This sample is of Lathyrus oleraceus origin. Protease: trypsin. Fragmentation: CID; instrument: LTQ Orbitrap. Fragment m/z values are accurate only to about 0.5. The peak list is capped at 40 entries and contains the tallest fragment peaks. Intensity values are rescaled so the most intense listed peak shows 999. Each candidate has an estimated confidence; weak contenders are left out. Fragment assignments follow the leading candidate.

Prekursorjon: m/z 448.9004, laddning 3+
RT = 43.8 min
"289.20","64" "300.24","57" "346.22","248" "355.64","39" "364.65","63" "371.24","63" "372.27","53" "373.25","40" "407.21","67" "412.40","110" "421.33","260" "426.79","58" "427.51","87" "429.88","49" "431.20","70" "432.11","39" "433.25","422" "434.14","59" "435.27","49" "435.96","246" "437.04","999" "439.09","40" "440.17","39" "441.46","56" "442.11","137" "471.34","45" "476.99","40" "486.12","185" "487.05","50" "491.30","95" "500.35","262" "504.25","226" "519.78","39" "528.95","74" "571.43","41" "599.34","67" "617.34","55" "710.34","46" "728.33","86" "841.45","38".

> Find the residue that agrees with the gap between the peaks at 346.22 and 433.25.
Taking the difference yields 87.03, in agreement with serine (S), residue mass 87.03.

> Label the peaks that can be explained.
289.20 (y(3)) | 346.22 (y(4)) | 433.25 (y(5)) | 504.25 (y(6)) | 617.34 (y(7)) | 728.33 (b(7)) | 841.45 (b(8)) | 421.33 (b(8)++) | 500.35 (b(10)++) | 528.95 (b(11)++) | 710.34 (b(7)-H2O) | 412.40 (b(8)-H2O++) | 491.30 (b(10)-H2O++) | 434.14 (y(5) isotope)

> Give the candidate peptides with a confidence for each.
EKGVDAQIASGGGR 99%

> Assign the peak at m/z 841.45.
m/z 841.45, ion b(8), the first 8 residues (EKGVDAQI), charge 1+.

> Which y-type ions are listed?
y3, y4, y5, y6 and y7.